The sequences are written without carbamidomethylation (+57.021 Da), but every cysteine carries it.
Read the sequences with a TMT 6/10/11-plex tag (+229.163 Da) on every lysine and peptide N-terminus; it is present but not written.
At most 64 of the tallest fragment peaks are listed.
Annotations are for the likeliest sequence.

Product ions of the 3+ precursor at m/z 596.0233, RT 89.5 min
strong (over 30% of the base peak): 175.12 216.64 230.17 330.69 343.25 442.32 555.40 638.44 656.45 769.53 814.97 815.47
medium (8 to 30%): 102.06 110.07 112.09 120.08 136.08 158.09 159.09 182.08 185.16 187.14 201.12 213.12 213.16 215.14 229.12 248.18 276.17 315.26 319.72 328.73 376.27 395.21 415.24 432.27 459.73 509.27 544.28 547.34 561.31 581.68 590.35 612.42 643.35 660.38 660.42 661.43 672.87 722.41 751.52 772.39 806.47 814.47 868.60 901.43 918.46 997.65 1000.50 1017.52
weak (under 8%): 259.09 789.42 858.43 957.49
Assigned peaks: immonium E at 102.06, immonium R-NH3 at 112.09, y1-NH3 at 158.09, y1 at 175.12, int. VI-CO at 185.16, int. IT-CO at 187.14, int. VE-CO at 201.12, int. VI at 213.16, int. IT at 215.14, y3++ at 216.64, int. VE at 229.12, whole tag at 230.17, int. EE at 259.09, a1 at 315.26, y5++ at 330.69, b1 at 343.25, y6++ at 395.21, y3-NH3 at 415.24, y3 at 432.27, b2 at 442.32, y7++ at 459.73, y8++ at 509.27, y4-NH3 at 544.28, b3 at 555.40, y4 at 561.31, precursor-NH3+++ at 590.35, b4-H2O at 638.44, y5-NH3 at 643.35, b4 at 656.45, y11++ at 672.87, y12++ at 722.41, b5-H2O at 751.52, b5 at 769.53, y6-NH3 at 772.39, y6 at 789.42, b12++ at 806.47, b6 at 868.60, y7-NH3 at 901.43, y7 at 918.46, b7 at 997.65, y8-NH3 at 1000.50, y8 at 1017.52
Proposed sequence: IVITIVEEVETRR (99%)
Chemical formula: C76[13C]4H141N20[15N]O24
Theoretical neutral mass: 1785.0563 Da
Cleavages seen: 11 of 12
Source protein: Plectin (Plec, Q9QXS1)
Measured neutral mass: 1785.048 Da

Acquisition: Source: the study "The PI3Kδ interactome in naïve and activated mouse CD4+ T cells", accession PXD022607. The sample analysed here came from Mus musculus. Experimental condition: material: CD4+ T cell blasts; extract: streptavidin affinity purification; mixed: p110δ-AviTag vs control pull-down, unstimulated vs TCR-stimulated. Cleaved with trypsin. Acquisition details: instrument Q Exactive Plus, fragmentation HCD.